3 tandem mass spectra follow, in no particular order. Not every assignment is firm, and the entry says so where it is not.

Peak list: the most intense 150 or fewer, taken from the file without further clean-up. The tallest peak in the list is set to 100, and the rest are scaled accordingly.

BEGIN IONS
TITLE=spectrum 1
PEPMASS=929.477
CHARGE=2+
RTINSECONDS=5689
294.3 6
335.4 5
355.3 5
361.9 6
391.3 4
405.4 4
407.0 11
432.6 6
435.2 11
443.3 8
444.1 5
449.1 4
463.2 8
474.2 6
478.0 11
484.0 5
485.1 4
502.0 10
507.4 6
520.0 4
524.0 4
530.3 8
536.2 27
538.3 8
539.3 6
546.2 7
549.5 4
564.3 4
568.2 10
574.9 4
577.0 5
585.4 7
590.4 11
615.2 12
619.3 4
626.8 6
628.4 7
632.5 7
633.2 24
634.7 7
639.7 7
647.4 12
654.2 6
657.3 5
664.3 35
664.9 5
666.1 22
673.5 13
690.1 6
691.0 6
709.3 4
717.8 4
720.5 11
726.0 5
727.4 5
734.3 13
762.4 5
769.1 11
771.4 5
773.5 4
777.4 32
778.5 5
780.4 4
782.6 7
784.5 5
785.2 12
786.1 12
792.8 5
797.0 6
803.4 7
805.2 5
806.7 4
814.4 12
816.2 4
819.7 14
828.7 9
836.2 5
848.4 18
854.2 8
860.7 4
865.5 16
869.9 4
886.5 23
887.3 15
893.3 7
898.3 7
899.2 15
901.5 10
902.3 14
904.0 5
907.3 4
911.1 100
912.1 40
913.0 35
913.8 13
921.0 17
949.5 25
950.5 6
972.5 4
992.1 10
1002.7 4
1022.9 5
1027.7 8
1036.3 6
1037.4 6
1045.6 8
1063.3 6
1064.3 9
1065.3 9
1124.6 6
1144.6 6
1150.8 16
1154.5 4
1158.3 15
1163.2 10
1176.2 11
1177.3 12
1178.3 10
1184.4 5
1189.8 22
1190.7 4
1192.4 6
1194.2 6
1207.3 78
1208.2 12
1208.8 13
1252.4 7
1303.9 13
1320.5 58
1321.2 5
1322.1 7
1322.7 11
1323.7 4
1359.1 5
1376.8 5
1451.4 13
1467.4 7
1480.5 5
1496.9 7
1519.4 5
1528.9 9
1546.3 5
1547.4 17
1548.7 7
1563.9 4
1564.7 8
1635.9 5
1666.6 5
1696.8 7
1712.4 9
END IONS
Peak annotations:
536.2  y4
664.3  y5 +Q
777.4  y6 +I
848.4  y7 +A
949.5  y8 +T
1207.3  y11 +GNS
1320.5  y12 +I
734.3  y13 2+ +F
828.7  y15 2+ +ST
538.3  b5
1322.7  b13
1564.7  b15 +EL
647.4  y5-NH3
633.2  b6-H2O
805.2  b8-NH3
1064.3  b11-NH3
778.5  y6 iso1
950.5  y8 iso1
1208.2  y11 iso1
1323.7  b13 iso1
Rank 1: MASTFIGNSTAIQELFK
P(correct): 0.40
Other candidates: -

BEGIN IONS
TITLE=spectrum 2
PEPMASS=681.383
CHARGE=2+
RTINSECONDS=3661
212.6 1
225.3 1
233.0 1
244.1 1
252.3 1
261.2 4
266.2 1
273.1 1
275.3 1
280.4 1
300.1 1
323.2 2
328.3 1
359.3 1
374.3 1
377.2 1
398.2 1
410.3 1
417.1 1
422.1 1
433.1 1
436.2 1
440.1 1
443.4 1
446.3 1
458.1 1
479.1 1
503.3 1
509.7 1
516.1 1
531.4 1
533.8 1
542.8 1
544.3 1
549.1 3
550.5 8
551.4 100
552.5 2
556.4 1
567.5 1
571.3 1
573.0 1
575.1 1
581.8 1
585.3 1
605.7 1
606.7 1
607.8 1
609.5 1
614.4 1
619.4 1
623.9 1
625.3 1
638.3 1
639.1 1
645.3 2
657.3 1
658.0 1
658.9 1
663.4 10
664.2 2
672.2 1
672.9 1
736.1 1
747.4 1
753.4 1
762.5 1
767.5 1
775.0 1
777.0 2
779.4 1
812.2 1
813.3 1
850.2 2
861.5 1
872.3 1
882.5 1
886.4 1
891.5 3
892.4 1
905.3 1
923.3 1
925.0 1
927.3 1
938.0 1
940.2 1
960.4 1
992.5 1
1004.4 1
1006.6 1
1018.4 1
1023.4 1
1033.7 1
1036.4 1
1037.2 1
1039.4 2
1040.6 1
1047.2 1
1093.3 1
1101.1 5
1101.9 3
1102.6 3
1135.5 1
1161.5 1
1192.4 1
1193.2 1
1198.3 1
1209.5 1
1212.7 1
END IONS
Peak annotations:
323.2  y3 +AVK(+6)
550.5  y5 +QV
663.4  y6 +L
891.5  y8 +NN
1101.9  y10 +PL
551.4  y10 2+
261.2  b2 +ME
664.2  y6 iso1
892.4  y8 iso1
Rank 1: MEPLNNLQVAVK(+6)
P(correct): 0.99
Other candidates: -
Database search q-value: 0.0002

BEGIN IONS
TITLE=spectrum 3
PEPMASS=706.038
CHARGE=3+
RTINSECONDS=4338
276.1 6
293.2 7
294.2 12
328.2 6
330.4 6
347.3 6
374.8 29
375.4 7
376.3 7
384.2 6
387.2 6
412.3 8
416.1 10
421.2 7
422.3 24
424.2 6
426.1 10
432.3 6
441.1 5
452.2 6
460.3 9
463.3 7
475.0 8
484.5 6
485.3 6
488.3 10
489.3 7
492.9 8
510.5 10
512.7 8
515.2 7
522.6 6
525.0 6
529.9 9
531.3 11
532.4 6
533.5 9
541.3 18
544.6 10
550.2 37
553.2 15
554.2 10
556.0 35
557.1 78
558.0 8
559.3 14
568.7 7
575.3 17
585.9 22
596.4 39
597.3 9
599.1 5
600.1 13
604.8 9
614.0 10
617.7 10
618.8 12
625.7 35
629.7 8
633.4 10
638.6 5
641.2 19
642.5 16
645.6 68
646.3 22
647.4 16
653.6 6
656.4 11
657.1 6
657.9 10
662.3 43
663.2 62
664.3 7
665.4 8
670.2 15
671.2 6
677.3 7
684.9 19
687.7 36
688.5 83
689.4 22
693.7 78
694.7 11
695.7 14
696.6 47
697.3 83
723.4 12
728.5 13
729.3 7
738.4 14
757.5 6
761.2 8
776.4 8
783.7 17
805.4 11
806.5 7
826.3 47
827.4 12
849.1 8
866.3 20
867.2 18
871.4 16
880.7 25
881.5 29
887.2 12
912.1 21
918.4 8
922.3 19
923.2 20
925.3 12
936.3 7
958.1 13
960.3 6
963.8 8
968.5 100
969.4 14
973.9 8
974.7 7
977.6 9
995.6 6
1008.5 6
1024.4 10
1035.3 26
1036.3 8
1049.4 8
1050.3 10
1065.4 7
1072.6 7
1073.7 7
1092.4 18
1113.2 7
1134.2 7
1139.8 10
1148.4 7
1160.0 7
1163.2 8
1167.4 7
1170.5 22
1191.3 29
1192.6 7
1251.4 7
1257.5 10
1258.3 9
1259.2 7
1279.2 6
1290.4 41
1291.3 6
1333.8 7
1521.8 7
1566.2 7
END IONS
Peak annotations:
294.2  y2 +LR(+6)
422.3  y3 +Q
550.2  y4 +Q
826.3  y6 +IY
925.3  y7 +V
1024.4  y8 +V
625.7  y10 2+ +PE
738.4  y13 2+ +GPA
416.1  b4
641.2  b6 +PQ
866.3  b9 +GPA
1092.4  b11 +PE
1191.3  b12 +V
596.4  b12 2+
1290.4  b13 +V
645.6  b13 2+
783.7  b15 2+ +IY
912.1  b17 2+ +QQ
968.5  b18 2+ +L
827.4  y6 iso1
1291.3  b13 iso1
Rank 1: TGPC(cam)PQGPAPEVVIYQQLR(+6)
P(correct): 0.99
Other candidates: -
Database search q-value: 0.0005
Source protein: Prostaglandin reductase 1 (Ptgr1, Q91YR9)

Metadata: The material is from Mus musculus. Experimental condition: strain: TtT/GF; material: cultured cells; silac mix: vehicle (light) and SB431542 TGFβ receptor I inhibitor (heavy); fraction: fraction 10. Peptides were generated by digestion with trypsin. MS used: LTQ Orbitrap. Fragments were measured at unit resolution, so match them within 0.5 m/z.